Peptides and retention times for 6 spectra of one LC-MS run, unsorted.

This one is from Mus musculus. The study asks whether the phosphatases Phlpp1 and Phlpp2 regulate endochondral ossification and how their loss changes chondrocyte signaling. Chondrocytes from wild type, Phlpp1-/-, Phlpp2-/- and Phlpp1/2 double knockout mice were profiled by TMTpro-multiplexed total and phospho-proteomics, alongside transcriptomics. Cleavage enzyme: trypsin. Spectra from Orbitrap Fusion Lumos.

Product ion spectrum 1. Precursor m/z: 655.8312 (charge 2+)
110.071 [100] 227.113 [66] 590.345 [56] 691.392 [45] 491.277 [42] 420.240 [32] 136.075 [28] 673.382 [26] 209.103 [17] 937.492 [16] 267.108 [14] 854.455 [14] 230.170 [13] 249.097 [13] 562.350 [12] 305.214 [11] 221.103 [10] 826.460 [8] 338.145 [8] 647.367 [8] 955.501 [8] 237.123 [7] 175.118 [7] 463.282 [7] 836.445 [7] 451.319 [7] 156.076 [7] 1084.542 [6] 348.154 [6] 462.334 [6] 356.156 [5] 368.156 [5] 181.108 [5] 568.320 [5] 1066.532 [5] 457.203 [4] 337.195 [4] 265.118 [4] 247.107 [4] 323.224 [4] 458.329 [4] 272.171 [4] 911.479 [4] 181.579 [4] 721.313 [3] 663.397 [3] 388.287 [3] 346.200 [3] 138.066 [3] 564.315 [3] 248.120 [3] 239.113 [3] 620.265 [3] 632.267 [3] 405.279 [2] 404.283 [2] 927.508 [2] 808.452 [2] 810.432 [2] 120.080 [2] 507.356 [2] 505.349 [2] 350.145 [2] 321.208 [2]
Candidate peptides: {"[TMTpro]-DAVTYTEHA": "high, 99%"}
Matched peaks: H immonium = 110.071, y2 = 227.113, b3 = 590.345, b4 = 691.392, b2 = 491.277, b1 = 420.240, Y immonium = 136.075, b4-H2O = 673.382, y2-H2O = 209.103, b6-H2O = 937.492, int(EH) = 267.108, b5 = 854.455, int(EH-H2O) = 249.097, a3 = 562.350, tag ion = 305.214, a5 = 826.460, y3-H2O = 338.145, b6 = 955.501, int(TY-CO) = 237.123, a2 = 463.282, b5-H2O = 836.445, b7 = 1084.542, y3 = 356.156, int(TEH) = 368.156, b7-H2O = 1066.532, y4 = 457.203, int(TY) = 265.118, int(TY-H2O) = 247.107, y6 = 721.313, a4 = 663.397, int(EH-CO) = 239.113, y5 = 620.265, a6 = 927.508, int(TEH-H2O) = 350.145
RT (min): 46.3

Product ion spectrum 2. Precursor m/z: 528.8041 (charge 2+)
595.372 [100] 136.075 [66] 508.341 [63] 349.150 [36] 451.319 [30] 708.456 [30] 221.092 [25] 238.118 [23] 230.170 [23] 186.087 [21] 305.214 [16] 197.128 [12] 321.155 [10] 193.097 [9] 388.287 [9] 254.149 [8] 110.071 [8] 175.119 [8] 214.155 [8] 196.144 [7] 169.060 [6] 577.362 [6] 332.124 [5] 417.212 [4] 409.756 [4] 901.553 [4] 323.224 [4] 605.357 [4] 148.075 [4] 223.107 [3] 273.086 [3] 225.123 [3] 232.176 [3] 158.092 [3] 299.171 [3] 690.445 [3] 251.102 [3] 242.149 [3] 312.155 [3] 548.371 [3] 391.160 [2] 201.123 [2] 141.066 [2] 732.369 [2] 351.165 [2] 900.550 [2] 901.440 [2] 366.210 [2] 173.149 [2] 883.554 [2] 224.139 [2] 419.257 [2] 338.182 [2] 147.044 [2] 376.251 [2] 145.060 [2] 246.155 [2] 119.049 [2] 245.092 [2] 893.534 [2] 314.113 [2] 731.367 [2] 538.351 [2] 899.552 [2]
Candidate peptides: {"YGQLSGK[TMTpro]": "high, 99%"}
Matched peaks: y3 = 595.372, Y immonium = 136.075, y2 = 508.341, b3 = 349.150, y1 = 451.319, y4 = 708.456, b2 = 221.092, int(GQ) = 186.087, tag ion = 305.214, a3 = 321.155, a2 = 193.097, int(QL-CO) = 214.155, y3-H2O = 577.362, b3-NH3 = 332.124, y5-H2O^2 = 409.756, int(GQ-CO) = 158.092, int(GQL) = 299.171, y4-H2O = 690.445, int(QL) = 242.149, int(LS) = 201.123, int(SG) = 145.060, y6 = 893.534
RT (min): 38.2

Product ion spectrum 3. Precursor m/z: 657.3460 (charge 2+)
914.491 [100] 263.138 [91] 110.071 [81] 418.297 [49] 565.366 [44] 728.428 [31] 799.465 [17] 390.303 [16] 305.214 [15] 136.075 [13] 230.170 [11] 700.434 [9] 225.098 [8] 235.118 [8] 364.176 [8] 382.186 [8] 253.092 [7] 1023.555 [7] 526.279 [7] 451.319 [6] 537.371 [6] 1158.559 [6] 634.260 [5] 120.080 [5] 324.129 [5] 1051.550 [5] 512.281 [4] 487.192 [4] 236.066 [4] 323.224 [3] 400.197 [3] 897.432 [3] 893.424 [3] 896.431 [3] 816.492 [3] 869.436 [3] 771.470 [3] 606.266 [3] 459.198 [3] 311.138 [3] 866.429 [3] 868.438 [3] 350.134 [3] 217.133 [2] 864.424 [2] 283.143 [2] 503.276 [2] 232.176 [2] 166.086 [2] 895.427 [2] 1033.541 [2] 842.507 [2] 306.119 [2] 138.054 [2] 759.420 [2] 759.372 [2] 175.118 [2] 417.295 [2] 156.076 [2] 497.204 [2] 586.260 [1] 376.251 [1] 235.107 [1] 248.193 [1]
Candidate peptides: {"[TMTpro]-LFYADHPF": "high, 99%"}
Matched peaks: b5 = 914.491, y2 = 263.138, H immonium = 110.071, b1 = 418.297, b2 = 565.366, b3 = 728.428, b4 = 799.465, a1 = 390.303, tag ion = 305.214, Y immonium = 136.075, a3 = 700.434, int(DH-CO) = 225.098, int(HP) = 235.118, y3-H2O = 382.186, int(DH) = 253.092, a6 = 1023.555, b6^2 = 526.279, a2 = 537.371, F immonium = 120.080, int(ADH) = 324.129, b6 = 1051.550, int(YADH) = 487.192, y3 = 400.197, a4 = 771.470, int(FY) = 311.138, int(YAD) = 350.134, int(FY-CO) = 283.143, y1 = 166.086, b6-H2O = 1033.541, int(FYAD) = 497.204, y5 = 586.260, int(YA) = 235.107
RT (min): 98.2

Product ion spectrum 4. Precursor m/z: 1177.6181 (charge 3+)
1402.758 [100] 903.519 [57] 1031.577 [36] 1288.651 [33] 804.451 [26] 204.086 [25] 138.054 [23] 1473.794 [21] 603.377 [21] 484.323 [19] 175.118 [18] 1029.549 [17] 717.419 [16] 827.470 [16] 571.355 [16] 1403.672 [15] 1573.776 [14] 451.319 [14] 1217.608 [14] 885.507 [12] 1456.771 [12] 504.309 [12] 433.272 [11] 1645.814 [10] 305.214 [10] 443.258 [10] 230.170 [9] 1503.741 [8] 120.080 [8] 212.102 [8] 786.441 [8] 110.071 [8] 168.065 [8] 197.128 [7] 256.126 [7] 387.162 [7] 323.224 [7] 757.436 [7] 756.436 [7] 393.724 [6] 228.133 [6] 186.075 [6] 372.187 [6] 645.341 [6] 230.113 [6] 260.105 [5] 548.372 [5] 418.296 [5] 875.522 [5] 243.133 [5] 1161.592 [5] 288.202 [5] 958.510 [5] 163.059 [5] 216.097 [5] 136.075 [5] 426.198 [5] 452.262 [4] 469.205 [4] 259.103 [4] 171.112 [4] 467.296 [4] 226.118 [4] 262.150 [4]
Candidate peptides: {"[TMTpro]-QAVNSVQSGNLALAASAAAVDAGMAMAGQSPVLR": "high, 99%"}
Matched peaks: b11 = 1402.758, b6 = 903.519, b7 = 1031.577, y13 = 1288.651, b5 = 804.451, b12 = 1473.794, b3 = 603.377, y4 = 484.323, y1 = 175.118, y10 = 1029.549, b4 = 717.419, y8 = 827.470, y5 = 571.355, y14 = 1403.672, y16 = 1573.776, y12 = 1217.608, b6-H2O = 885.507, b12-NH3 = 1456.771, b2 = 504.309, b1 = 433.272, tag ion = 305.214, int(AAS-H2O) = 212.102, b5-H2O = 786.441, int(PV) = 197.128, int(QSGN) = 387.162, y7 = 756.436, int(VQ) = 228.133, int(AVNS) = 372.187, int(AAS) = 230.113, int(AGM) = 260.105, a6 = 875.522, y2 = 288.202, y9 = 958.510, int(QS) = 216.097, int(SGN) = 259.103, int(AV) = 171.112, y4-NH3 = 467.296
RT (min): 126.2

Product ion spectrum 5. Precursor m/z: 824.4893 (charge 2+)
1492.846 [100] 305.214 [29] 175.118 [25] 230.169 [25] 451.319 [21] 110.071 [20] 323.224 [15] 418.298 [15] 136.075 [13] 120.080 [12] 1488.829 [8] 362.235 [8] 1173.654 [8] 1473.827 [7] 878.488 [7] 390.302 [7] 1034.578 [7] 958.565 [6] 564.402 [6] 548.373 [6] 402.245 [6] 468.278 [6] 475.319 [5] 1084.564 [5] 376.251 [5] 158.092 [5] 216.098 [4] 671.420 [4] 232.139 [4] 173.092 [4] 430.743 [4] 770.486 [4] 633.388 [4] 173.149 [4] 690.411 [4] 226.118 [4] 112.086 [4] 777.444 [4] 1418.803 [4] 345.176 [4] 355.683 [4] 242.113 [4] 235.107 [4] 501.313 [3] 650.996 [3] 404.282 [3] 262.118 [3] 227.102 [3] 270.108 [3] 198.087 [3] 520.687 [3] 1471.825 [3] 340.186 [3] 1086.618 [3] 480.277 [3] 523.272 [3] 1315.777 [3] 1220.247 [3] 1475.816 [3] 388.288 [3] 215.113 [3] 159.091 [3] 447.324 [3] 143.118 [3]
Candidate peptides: {"[TMTpro]-GLSQSTVGIVGLGR": "high, 99%"}
Matched peaks: tag ion = 305.214, y1 = 175.118, b1 = 362.235, y12 = 1173.654, b6 = 878.488, b8 = 1034.578, y10 = 958.565, y4 = 402.245, b2 = 475.319, y1-NH3 = 158.092, y7 = 671.420, y2 = 232.139, y8 = 770.486, b4 = 690.411, R-NH3 immonium = 112.086, b5 = 777.444, int(STVG) = 345.176, y5 = 501.313, y11 = 1086.618, y2-NH3 = 215.113, a2 = 447.324
RT (min): 85.9

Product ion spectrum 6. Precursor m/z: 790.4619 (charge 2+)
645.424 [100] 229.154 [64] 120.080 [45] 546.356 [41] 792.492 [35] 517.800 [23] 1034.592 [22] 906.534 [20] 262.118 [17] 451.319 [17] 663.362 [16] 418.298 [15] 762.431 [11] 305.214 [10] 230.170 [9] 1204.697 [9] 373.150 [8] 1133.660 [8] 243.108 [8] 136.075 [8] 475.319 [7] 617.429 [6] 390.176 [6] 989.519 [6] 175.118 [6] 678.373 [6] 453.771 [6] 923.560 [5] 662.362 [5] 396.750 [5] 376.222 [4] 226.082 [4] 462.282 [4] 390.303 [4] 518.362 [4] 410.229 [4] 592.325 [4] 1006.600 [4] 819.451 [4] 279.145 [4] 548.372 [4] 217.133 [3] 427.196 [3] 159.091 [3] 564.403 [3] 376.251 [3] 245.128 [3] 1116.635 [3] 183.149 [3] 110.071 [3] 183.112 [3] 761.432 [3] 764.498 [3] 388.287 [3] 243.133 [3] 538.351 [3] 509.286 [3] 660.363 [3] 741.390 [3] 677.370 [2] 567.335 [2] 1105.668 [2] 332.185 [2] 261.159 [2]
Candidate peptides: {"[TMTpro]-LGAVFNQVAFPL": "high, 99%"}
Matched peaks: b4 = 645.424, y2 = 229.154, F immonium = 120.080, b3 = 546.356, b5 = 792.492, b7 = 1034.592, b6 = 906.534, int(FN) = 262.118, b1 = 418.298, tag ion = 305.214, b9 = 1204.697, b8 = 1133.660, int(NQ) = 243.108, b2 = 475.319, a4 = 617.429, int(FNQ) = 390.176, y3 = 376.222, a1 = 390.303, a3 = 518.362, a7 = 1006.600, int(FP-CO) = 217.133, int(FP) = 245.128, b8-NH3 = 1116.635, a5 = 764.498, a8 = 1105.668
RT (min): 130.8